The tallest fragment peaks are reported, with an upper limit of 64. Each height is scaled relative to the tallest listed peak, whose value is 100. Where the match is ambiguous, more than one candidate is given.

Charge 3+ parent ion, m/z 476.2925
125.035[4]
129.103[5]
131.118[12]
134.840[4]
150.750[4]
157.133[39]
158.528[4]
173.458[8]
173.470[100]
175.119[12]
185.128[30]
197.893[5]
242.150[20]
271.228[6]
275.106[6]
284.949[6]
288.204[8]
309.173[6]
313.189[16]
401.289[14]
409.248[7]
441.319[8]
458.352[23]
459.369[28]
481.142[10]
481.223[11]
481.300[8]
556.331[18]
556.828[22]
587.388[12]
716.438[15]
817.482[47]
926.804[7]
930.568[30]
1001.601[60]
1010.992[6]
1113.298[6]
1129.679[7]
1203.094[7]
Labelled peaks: 157.133 = a_2, 175.119 = y_1, 185.128 = b_2, 242.150 = int(LQ), 288.204 = y_2, 313.189 = int(ALQ), 401.289 = y_3, 409.248 = y_6++, 556.331 = y_9-H2O++, 556.828 = y_9-NH3++, 587.388 = y_4, 716.438 = y_5, 817.482 = y_6, 930.568 = y_7, 1001.601 = y_8, 1129.679 = y_9
Call: LALQALTEK(+58.01)LLR (75%)

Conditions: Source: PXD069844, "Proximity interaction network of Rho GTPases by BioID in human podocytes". Source organism: Homo sapiens. BioID proximity labelling in immortalized human podocytes with BirA-tagged RhoA, Rac1 and Cdc42 baits. Baits cover wild-type, nucleotide-free and constitutively active forms to map interactors of each nucleotide state. The sample: material: immortalized podocytes, streptavidin pulldown. Protease used: trypsin. Instrument | Orbitrap Fusion.